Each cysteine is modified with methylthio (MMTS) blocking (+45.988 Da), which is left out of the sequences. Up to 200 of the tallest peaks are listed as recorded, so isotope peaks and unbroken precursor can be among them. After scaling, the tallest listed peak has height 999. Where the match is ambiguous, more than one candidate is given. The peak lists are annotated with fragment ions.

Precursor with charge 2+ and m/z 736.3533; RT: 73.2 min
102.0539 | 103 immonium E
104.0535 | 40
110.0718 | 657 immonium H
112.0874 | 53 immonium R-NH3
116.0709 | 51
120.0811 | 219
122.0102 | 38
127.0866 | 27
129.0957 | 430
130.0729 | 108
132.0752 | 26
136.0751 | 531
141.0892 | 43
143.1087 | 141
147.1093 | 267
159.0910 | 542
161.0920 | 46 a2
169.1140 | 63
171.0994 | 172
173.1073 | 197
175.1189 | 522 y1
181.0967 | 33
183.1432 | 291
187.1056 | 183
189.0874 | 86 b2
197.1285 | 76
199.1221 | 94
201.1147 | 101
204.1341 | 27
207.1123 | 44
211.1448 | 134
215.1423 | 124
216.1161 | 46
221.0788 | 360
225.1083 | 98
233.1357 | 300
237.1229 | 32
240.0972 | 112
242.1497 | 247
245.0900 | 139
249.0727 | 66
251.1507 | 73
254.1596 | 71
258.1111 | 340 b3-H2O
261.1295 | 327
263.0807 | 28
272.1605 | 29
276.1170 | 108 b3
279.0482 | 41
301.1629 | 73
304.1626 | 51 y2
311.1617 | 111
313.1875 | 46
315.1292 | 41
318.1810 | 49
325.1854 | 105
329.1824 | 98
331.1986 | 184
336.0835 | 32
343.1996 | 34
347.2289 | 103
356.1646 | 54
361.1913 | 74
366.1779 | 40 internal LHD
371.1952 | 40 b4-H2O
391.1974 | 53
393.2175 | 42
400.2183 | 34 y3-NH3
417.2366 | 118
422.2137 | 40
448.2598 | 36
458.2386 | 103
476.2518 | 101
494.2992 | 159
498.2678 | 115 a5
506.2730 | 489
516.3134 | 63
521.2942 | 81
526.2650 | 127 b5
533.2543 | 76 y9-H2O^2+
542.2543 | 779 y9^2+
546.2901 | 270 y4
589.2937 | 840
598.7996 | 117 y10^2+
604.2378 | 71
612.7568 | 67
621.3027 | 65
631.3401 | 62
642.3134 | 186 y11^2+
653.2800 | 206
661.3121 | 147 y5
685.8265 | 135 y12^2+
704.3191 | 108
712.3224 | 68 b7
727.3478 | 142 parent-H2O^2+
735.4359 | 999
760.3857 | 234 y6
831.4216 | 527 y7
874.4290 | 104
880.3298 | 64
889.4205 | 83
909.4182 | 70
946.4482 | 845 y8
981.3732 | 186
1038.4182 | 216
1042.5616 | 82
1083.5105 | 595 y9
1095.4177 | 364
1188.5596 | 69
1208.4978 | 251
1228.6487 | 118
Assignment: TSSLHDAVDELER (confident)
Modifications: none
Elemental formula: C60H98N18O25
Monoisotopic mass: 1470.6951 Da
Explained intensity: 34%
Cleavages seen: 11 of 12
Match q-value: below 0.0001
Source protein: NBAS subunit of NRZ tethering complex (NBAS, A0A8V0XHP1)
Protein positions: 1031-1043
Protein's organism: Gallus gallus
Precursor neutral mass: 1470.692 Da
Order not fixed by the main ion series: E10-L11
Further peaks fit a co-eluting peptide: YPLNCQDPTSER/2 at m/z 734.81, with y5 589.2937, y6 704.3191, b7 880.3298, y8 981.3732, y9 1095.4177, y10 1208.4978

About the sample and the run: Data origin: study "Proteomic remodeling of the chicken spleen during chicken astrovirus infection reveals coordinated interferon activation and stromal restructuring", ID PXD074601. The origin of the sample is Gallus gallus. Experimental condition: strain: specific-pathogen-free White Leghorn; material: spleen; time: 4 days post-infection. The protein sample was treated with trypsin for digestion. For these measurements the instrument was Q Exactive.